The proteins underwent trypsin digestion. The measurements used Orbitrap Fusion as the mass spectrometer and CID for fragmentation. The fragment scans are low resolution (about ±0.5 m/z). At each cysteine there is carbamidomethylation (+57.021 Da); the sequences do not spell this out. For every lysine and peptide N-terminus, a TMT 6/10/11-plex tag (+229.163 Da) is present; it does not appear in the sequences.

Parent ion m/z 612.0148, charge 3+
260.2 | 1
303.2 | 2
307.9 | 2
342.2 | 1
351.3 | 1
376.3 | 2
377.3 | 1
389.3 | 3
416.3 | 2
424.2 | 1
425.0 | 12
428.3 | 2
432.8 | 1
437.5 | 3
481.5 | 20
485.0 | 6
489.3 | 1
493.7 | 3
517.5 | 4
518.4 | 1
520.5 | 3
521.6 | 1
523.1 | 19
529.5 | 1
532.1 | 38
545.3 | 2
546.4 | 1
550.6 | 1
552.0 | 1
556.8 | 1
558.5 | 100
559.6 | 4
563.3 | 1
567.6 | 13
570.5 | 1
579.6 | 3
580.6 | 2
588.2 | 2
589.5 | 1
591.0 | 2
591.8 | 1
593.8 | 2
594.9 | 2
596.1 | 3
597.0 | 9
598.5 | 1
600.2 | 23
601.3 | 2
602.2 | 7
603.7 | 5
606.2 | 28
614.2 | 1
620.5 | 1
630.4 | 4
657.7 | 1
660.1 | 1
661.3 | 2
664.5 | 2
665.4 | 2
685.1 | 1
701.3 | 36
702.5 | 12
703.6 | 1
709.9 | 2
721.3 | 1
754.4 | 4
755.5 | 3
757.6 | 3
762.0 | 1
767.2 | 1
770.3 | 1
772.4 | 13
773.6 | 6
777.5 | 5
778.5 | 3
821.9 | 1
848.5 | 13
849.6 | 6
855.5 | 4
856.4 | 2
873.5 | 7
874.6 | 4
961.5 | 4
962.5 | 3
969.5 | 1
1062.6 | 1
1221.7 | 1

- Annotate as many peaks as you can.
  b6++ at 425.0; y8++ at 437.5; b7++ at 481.5; y9++ at 493.7; b8-H2O++ at 523.1; b8++ at 532.1; b9-H2O++ at 558.5; b9++ at 567.6; y11-H2O++ at 593.8; p-H2O+++ at 606.2; b4 at 630.4; y6 at 701.3; y6 isotope at 702.5; y7-H2O at 754.4; y7 at 772.4; y7 isotope at 773.6; b5 at 777.5; b5 isotope at 778.5; b6 at 848.5; b6 isotope at 849.6; y8-H2O at 855.5; y8-H2O isotope at 856.4; y8 at 873.5; y8 isotope at 874.6; b7 at 961.5; b7 isotope at 962.5

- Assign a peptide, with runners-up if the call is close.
  TGELFALTASPTLQR
Certainty: 99%